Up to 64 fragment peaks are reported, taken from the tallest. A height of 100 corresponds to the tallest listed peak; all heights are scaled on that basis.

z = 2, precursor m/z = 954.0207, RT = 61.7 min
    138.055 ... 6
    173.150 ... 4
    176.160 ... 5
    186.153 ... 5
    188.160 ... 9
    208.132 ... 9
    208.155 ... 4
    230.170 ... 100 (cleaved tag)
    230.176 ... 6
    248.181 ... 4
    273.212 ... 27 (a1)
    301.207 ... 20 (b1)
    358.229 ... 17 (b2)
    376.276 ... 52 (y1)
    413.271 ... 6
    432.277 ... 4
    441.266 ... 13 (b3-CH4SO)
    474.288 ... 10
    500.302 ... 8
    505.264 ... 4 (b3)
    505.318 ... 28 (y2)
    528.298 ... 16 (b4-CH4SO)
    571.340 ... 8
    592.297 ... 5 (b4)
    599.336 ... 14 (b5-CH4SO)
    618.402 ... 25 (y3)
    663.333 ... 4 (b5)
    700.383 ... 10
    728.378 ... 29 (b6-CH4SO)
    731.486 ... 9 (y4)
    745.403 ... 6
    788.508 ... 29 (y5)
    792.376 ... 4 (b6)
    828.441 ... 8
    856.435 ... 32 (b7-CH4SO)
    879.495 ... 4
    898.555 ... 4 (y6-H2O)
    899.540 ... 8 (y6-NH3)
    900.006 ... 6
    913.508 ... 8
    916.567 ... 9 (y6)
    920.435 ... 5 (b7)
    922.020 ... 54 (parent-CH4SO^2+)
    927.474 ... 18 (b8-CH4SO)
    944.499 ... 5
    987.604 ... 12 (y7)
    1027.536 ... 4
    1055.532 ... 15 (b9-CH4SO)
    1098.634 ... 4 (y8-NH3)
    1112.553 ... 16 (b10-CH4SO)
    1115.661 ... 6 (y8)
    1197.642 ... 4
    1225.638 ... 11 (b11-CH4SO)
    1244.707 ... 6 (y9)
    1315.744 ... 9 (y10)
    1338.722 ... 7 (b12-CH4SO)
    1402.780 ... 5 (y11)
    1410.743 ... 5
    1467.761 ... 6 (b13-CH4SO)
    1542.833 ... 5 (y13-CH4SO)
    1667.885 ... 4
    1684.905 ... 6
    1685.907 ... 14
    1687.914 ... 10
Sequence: [TMT6plex]-AGM[Oxidation]SAEQAQGLLEK[TMT6plex] (very high, 99%)
Modifications: a TMT 6/10/11-plex tag on the N-terminus, oxidation on M3 and a TMT 6/10/11-plex tag on K14 | Formula: C75[13C]8H141N19[15N]2O27S | Calculated monoisotopic mass: 1906.0236 Da | Precursor mass error: +1.7 ppm | Matched intensity: 78% | Bond coverage: 13 of 13 | Source protein: Glutathione S-transferase kappa 1 (GSTK1, Q9Y2Q3) | Protein positions: 145-158 | Organism: Homo sapiens | Neutral mass: 1906.027 Da | Order not fixed by the main ion series: none

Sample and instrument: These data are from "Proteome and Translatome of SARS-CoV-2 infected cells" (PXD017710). organism=Homo sapiens. Human cells were infected with SARS-CoV-2 and their proteome and translatome were profiled at 2, 6, 10 and 24 hours after infection. Samples were multiplexed with TMT labelling, with a bridge channel of control sample, and the pooled multiplex was fractionated by high-pH reversed-phase chromatography. Sample conditions: run type: fraction series; material: cells; fraction: 4. Proteolysis: trypsin. The peptide ions were fragmented by HCD; the mass spectrometer was Q Exactive HF.